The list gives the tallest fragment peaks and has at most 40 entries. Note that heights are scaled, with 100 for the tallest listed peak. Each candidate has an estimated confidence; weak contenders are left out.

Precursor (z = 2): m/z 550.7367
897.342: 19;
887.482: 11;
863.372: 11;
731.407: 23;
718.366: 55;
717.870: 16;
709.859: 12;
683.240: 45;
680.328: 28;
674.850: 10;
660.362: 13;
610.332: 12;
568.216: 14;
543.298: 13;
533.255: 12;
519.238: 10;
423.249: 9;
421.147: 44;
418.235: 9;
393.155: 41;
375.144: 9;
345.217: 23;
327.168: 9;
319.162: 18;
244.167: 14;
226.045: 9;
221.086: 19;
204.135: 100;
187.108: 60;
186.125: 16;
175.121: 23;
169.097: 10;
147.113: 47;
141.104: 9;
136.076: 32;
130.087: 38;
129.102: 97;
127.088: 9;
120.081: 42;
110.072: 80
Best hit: EN(-nh3)GHFDVDGK
ID confidence: leaning
Other candidates: none
Precursor neutral mass: 1099.459 Da
Peak annotations:
897.342: 19 [b8+];
887.482: 11 [none];
863.372: 11 [none];
731.407: 23 [none];
718.366: 55 [none];
717.870: 16 [none];
709.859: 12 [none];
683.240: 45 [b6+];
680.328: 28 [y6+];
674.850: 10 [none];
660.362: 13 [none];
610.332: 12 [none];
568.216: 14 [b5+];
543.298: 13 [none];
533.255: 12 [y5+];
519.238: 10 [none];
423.249: 9 [none];
421.147: 44 [b4+];
418.235: 9 [y4+];
393.155: 41 [a4+];
375.144: 9 [none];
345.217: 23 [none];
327.168: 9 [none];
319.162: 18 [y3+];
244.167: 14 [none];
226.045: 9 [none];
221.086: 19 [none];
204.135: 100 [y2+];
187.108: 60 [y2-NH3+];
186.125: 16 [y2-H2O+];
175.121: 23 [none];
169.097: 10 [none];
147.113: 47 [y1+];
141.104: 9 [none];
136.076: 32 [none];
130.087: 38 [y1-NH3+];
129.102: 97 [y1-H2O+];
127.088: 9 [none];
120.081: 42 [immonium F];
110.072: 80 [immonium H]

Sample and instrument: Sample source (organism): Saccharomyces cerevisiae. Recorded for this sample: material: mitochondria; genotype: fmp40 deletion; method: Orbitrap Exploris 480, DDA positive mode. Proteins were proteolysed with trypsin. The data were collected using HCD fragmentation.